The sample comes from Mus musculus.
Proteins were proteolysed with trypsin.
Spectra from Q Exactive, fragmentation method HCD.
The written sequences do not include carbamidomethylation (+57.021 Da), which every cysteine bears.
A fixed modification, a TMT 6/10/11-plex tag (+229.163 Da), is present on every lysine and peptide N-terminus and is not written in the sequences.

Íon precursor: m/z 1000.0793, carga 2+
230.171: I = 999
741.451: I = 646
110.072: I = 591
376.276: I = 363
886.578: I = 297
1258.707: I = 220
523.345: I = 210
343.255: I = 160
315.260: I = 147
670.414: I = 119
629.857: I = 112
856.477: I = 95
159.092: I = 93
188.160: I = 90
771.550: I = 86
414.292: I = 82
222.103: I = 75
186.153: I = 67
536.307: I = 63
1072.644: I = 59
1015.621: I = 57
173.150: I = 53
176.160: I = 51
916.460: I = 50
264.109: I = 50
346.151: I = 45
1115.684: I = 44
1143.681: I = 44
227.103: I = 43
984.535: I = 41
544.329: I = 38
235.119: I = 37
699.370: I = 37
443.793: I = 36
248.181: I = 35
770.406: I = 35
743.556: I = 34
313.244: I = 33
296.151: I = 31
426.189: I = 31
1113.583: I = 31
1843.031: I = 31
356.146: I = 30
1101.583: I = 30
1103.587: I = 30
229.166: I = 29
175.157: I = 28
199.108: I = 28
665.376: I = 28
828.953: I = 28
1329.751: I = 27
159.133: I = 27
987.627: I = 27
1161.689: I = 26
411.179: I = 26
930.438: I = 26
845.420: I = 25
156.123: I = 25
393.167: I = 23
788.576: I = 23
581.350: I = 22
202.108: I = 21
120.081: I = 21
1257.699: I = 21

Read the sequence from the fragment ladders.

The precursor ion at m/z 1000.0793 carries charge 2+, so its neutral mass is 1998.144 Da.

y ladder from the C-terminus, baseline water + proton = 19.018:
y1 376.276: +357.258 = K(+229.16)
y2 523.345: +147.069 = F
y3 670.414: +147.069 = F
y4 741.451: +71.037 = A
y5 856.477: +115.026 = a mass that would fit D
y 984.535: +128.058 = a gap that could be Q, or A + G
y 1113.583: +129.048 = E
From the final y ion to the full peptide (MH+): 885.57 = an unread stretch

Reading the b ions from the N-terminus, with a proton (1.007) as the start:
b1 343.255: +342.248 = L/I with the terminal +229.16
b2 414.292: +71.037 = A
b3 771.550: +357.258 = K(+229.16)
b4 886.578: +115.028 = D
b5 1015.621: +129.043 = E
b6 1072.644: +57.023 = G
b7 1143.681: +71.037 = A
b8 1258.707: +115.026 = a mass that would fit D
b9 1329.751: +71.044 = A
Last b ion to whole peptide (MH+, less water): 651.39 = an unread stretch

From these steps alone: LAKDEGA[115.026 Da]AFFK. Mass does not tell L from I, so L stands for either.

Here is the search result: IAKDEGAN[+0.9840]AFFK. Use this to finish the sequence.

115.026 Da is N[+0.9840], whose residues add up to 115.027.
Whole peptide: calculated 1998.139 Da, measured 1998.144.

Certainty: high
What each peak is: 376.276 y(1)+, 523.345 y(2)+, 670.414 y(3)+, 741.451 y(4)+, 856.477 y(5)+, 984.535 y(7)+, 1113.583 y(8)+, 828.953 y(11)++, 343.255 b(1)+, 414.292 b(2)+, 771.550 b(3)+, 886.578 b(4)+, 1015.621 b(5)+, 1072.644 b(6)+, 1143.681 b(7)+, 1258.707 b(8)+, 629.857 b(8)++, 1329.751 b(9)+, 665.376 b(9)++, 315.260 a(1)+, 743.556 a(3)+, 987.627 a(5)+, 1115.684 a(7)+, 544.329 internal-AKD, 120.081 F immonium, 230.171 tag ion